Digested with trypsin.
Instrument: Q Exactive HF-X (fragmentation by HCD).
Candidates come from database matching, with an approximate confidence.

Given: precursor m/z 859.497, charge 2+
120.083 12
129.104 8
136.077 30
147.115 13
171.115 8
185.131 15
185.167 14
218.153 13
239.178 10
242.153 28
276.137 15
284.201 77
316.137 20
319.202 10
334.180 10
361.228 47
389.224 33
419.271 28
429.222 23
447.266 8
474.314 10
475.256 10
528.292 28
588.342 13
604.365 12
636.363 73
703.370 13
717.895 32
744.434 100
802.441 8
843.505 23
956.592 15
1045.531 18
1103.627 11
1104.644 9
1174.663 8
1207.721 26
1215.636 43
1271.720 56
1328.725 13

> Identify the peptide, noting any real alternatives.
- LGLYPAM[Oxidation]LVPNTLTAK	99%

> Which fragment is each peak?
744.434 [y7+] | 284.201 [b3+] | 636.363 [y12++] | 1271.720 [y12+] | 717.895 [y13++] | 136.077 [Imm-Y] | 528.292 [internal-PAM[Oxidation]LV] | 419.271 [a4+] | 1207.721 [y12-CH4SO+] | 429.222 [internal-PAM[Oxidation]L] | 843.505 [y8+] | 316.137 [internal-PAM[Oxidation]] | 956.592 [y9+] | 218.153 [y2+] | 147.115 [y1+] | 604.365 [y12-CH4SO++] | 1103.627 [y10+] | 334.180 [internal-GLY] | 319.202 [y3+] | 447.266 [b4+] | 171.115 [b2+] | 129.104 [y1-H2O+] | 1174.663 [y11+]
Likely interfering peptide: LAGFIGLDQVDIQEAK (2+, m/z 858.97): 185.131 [b2+] | 242.153 [b3+] | 389.224 [b4+] | 475.256 [y4+] | 588.342 [y5+] | 703.370 [y6+] | 802.441 [y7+] | 1045.531 [y9+] | 1215.636 [y11+] | 1328.725 [y12+]